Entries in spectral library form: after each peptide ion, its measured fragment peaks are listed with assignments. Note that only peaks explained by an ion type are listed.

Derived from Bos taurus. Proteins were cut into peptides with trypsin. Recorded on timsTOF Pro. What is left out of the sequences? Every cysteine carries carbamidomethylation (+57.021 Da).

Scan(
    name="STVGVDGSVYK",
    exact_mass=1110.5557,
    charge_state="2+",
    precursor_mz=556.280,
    mz_array=[310.18,327.16,462.24,496.28,553.29,668.32,767.39,824.41,923.48],
    intensity_array=[4,6,4,7,14,38,16,100,44],
    ann=["y2+","b4-H2O+","y9++","y4+","y5+","y6+","y7+","y8+","y9+"]
)
Reliability: almost certain, 99%

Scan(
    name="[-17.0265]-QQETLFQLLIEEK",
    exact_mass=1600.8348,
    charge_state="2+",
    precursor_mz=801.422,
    mz_array=[369.14,387.18,389.22,442.19,452.18,470.19,518.28,565.26,583.27,631.36,744.45,858.40,872.50,971.48,1019.57,1132.65,1233.70],
    intensity_array=[27,14,10,14,69,72,53,70,10,57,46,8,100,13,90,25,14],
    ann=["b3+","y3-H2O+","internal-LFQ","a4+","b4-H2O+","b4+","y4+","b5-H2O+","b5+","y5+","y6+","b7+","y7+","b8+","y8+","y9+","y10+"]
)
Reliability: almost certain, 99%

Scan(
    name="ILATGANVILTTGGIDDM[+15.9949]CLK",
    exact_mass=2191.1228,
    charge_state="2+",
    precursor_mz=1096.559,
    mz_array=[420.22,641.36,712.43,723.41,740.42,797.31,835.50,853.51,949.56,966.60,967.42,1024.44,1125.48,1151.67,1226.53,1339.63,1965.95],
    intensity_array=[11,13,18,14,70,42,10,100,13,20,30,62,23,10,19,30,28],
    ann=["y3+","b7+","a8+","b8-NH3+","b8+","y6+","b9-H2O+","b9+","b10-NH3+","b10+","y8+","y9+","y10+","b12-NH3+","y11+","y12+","y19+"]
)
Reliability: almost certain, 99%

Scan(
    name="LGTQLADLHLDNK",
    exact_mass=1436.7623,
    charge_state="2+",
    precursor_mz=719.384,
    mz_array=[261.16,400.22,437.21,489.27,495.29,496.27,513.30,583.81,626.31,654.34,699.37,710.89,739.41,854.43,908.45,925.47,949.50,1038.55,1039.55,1062.57,1267.67,1324.67,1437.77],
    intensity_array=[17,26,9,7,7,7,27,8,19,9,11,15,23,30,11,84,14,21,21,7,7,27,100],
    ann=["y2+","b4+","internal-ADLH","y4+","b5-H2O+","b5-NH3+","b5+","y10++","y5+","y12-NH3++","b7+","precursor-NH3++","y6+","y7+","y8-NH3+","y8+","b9+","y9+","y9+ iso1","b10+","y11+","y12+","precursor+"]
)
Reliability: almost certain, 99%